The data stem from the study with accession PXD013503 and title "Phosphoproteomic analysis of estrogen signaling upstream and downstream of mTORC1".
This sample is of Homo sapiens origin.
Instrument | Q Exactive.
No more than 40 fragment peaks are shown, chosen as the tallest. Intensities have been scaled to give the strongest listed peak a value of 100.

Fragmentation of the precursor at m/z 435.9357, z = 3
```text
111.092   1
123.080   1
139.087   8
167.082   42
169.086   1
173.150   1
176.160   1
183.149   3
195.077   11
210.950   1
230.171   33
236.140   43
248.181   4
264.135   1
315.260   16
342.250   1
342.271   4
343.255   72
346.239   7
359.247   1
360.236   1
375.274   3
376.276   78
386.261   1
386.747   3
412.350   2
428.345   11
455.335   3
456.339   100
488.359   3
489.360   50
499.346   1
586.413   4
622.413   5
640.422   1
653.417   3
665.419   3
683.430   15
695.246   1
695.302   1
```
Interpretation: (+229.16)-LLPS(+79.97)PLK(+229.16), probability 0.99
Modifications: a TMT 6/10/11-plex tag on the N-terminus, phosphorylation on S4 and a TMT 6/10/11-plex tag on K7 | Formula: C53[13C]8H107N10[15N]2O16P | Theoretical neutral mass: 1304.7875 Da | Mass error: -1.7 ppm | Explained intensity: 68% | Cleavages seen: 5 of 6 | Precursor neutral mass: 1304.785 Da | Order not fixed by the main ion series: P3-S4
Fragment matches:
```text
111.092   1 (unassigned)
123.080   1 (unassigned)
139.087   8 (unassigned)
167.082   42 (unassigned)
169.086   1 (unassigned)
173.150   1 (unassigned)
176.160   1 (unassigned)
183.149   3 (unassigned)
195.077   11 (unassigned)
210.950   1 (unassigned)
230.171   33 (whole tag)
236.140   43 (unassigned)
248.181   4 (unassigned)
264.135   1 (unassigned)
315.260   16 (a1)
342.250   1 (unassigned)
342.271   4 (unassigned)
343.255   72 (b1)
346.239   7 (unassigned)
359.247   1 (y1-NH3)
360.236   1 (unassigned)
375.274   3 (unassigned)
376.276   78 (y1)
386.261   1 (unassigned)
386.747   3 (unassigned)
412.350   2 (unassigned)
428.345   11 (a2)
455.335   3 (unassigned)
456.339   100 (b2)
488.359   3 (unassigned)
489.360   50 (y2)
499.346   1 (unassigned)
586.413   4 (y3)
622.413   5 (b4-H3PO4)
640.422   1 (unassigned)
653.417   3 (unassigned)
665.419   3 (unassigned)
683.430   15 (unassigned)
695.246   1 (unassigned)
695.302   1 (unassigned)
```